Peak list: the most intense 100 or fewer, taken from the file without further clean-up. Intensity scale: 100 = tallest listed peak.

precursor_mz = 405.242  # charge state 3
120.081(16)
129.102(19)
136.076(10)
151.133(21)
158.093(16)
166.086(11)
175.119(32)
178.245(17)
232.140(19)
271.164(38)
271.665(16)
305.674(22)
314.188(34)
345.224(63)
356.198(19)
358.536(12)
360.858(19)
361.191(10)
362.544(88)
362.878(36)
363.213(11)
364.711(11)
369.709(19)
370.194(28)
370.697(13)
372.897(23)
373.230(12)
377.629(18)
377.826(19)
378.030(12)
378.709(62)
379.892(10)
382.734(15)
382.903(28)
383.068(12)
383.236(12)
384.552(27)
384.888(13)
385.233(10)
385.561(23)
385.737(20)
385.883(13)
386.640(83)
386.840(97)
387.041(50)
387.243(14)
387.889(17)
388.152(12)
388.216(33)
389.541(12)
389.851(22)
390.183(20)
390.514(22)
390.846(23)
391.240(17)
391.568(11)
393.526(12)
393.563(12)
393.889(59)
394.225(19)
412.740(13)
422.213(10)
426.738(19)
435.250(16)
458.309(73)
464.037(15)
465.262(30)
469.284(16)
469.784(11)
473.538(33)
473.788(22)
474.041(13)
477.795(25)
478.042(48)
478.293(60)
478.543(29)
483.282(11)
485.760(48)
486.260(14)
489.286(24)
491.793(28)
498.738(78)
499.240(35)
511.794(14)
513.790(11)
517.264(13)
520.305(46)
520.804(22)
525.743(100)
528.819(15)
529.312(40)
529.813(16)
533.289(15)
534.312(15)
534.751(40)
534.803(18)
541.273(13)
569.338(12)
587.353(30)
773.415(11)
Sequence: KRRGEELIGR (99%)
Mods: none
Formula: C50H92N20O15
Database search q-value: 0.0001
Protein's organism: Homo sapiens
Observed mass: 1212.704 Da
Order not shown by the fragments: G4-E5
What each peak is: y1-NH3 (158.09) | y1 (175.12) | y2 (232.14) | b5-NH3^2 (305.67) | b5^2 (314.19) | y3 (345.22) | y9^3 (362.54) | y9^3 isotope (362.88) | y9^3 2nd isotope (363.21) | b6-NH3^2 (370.19) | b6-NH3^2 isotope (370.70) | b6^2 (378.71) | b7-NH3^2 (426.74) | b7^2 (435.25) | y4 (458.31) | y8^2 (465.26) | b8-NH3^2 (483.28) | b8^2 (491.79) | b9-NH3^2 (511.79) | b9^2 (520.31) | b9^2 isotope (520.80) | y9-H2O^2 (534.31) | y9-NH3^2 (534.80) | y5-H2O (569.34) | y5 (587.35) | y7 (773.42)

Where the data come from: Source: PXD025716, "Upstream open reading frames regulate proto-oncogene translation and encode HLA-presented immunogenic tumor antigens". organism=Homo sapiens. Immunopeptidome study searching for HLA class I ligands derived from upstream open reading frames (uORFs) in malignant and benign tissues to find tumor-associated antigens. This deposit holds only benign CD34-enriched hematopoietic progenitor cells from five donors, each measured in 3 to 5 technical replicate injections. Sample details: material: CD34-enriched hematopoietic progenitor cells from mobilized blood; clinical group: benign (no hematological malignancy); extract: HLA class I peptides (W6/32 immunoaffinity); method: nano-LC-MS/MS, Orbitrap Fusion Lumos, CID, positive. No protease was used to prepare these peptides. The data were collected using CID fragmentation.